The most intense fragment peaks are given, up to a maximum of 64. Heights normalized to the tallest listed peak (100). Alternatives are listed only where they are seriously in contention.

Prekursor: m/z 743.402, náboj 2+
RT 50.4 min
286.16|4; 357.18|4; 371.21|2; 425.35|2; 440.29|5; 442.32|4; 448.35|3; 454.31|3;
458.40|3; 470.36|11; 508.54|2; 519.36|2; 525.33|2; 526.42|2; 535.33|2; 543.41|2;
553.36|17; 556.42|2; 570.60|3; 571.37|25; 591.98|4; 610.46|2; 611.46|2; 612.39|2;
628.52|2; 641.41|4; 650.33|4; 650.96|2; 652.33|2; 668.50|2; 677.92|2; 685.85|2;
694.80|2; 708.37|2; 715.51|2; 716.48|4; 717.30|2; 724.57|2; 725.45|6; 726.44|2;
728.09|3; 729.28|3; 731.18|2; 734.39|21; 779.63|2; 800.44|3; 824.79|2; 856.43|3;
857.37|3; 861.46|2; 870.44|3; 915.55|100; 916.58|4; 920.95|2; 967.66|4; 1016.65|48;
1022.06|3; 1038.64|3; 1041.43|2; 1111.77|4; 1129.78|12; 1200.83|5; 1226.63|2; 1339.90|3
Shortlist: {"ADVALTPEGLAGMIK": 0.99}
Chemical formula: C65H112N16O21S
Share of listed intensity explained: 73%
Bond coverage: 8 of 14
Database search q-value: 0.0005
Protein match: Aspartyl/glutamyl-tRNA(Asn/Gln) amidotransferase subunit B (gatB, O30509)
Taxon: Bacillus subtilis
Peptide ends: one end was not made by the enzyme
Order not fixed by the main ion series: A1-V3, E8-L10, G12-I14
Peaks accounted for: b3 = 286.16 | b4 = 357.18 | a5 = 442.32 | y4 = 448.35 | y9++ = 458.40 | b5 = 470.36 | b6-H2O = 553.36 | b6 = 571.37 | b7 = 668.50 | p-H2O++ = 734.39 | b8-H2O = 779.63 | y8-H2O = 800.44 | y9 = 915.55 | y9 M+1 = 916.58 | b10 = 967.66 | y10 = 1016.65 | b11 = 1038.64 | y11-H2O = 1111.77 | y11 = 1129.78 | y12 = 1200.83 | b14 = 1339.90

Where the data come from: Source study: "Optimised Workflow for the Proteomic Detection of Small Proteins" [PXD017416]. The sample analysed here came from Bacillus subtilis subsp. subtilis str. 168. Sample details: strain: 168 trp+; material: cells (intracellular proteins); extract: Lys-C digest; method: LTQ Orbitrap Elite, CID. Frag. method: CID. MS2 resolution: low (0.5 m/z tolerance).